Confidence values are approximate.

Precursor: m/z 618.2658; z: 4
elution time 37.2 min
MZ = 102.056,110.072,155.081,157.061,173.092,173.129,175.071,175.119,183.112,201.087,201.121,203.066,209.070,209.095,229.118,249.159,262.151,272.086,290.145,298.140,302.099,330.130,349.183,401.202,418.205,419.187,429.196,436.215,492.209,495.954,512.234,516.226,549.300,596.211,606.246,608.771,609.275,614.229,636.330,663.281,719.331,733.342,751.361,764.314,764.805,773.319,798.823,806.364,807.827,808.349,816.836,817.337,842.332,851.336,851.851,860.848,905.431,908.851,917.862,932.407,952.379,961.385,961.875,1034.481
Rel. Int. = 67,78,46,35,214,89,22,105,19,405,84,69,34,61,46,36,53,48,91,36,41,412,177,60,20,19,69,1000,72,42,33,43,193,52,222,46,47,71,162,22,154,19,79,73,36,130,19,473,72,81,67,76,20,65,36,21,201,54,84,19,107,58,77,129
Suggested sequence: ESMEHPRPYSESDSSDSLSSSR, probability 0.90
PTMs: none
Formula: C98H152N30O43S
Explained intensity: 46%
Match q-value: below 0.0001
Assigned peaks: 102.06 = a1 | 110.07 = immonium H | 157.06 = int SS-H2O | 175.07 = int SS | 175.12 = y1 | 203.07 = int SD | 262.15 = y2 | 349.18 = y3 | 418.21 = y4-H2O | 419.19 = y4-NH3 | 436.22 = y4 | 549.30 = y5 | 596.21 = b5-H2O | 614.23 = b5 | 636.33 = y6 | 663.28 = b11-H2O^2 | 733.34 = y7-H2O | 751.36 = y7 | 764.31 = b13-H2O^2 | 764.81 = b13-NH3^2 | 773.32 = b13^2 | 807.83 = b14-H2O^2 | 816.84 = b14^2 | 817.34 = b14^2 13C | 851.34 = b15-H2O^2 | 908.85 = b16-H2O^2 | 917.86 = b16^2 | 952.38 = b17-H2O^2 | 961.39 = b17^2

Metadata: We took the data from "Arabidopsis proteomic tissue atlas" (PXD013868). Species sampled: Arabidopsis thaliana. Experimental condition: strain: Columbia-0; genotype: wild type. The proteins had been digested by trypsin. MS2 spectra: HCD, acquired on Q Exactive HF.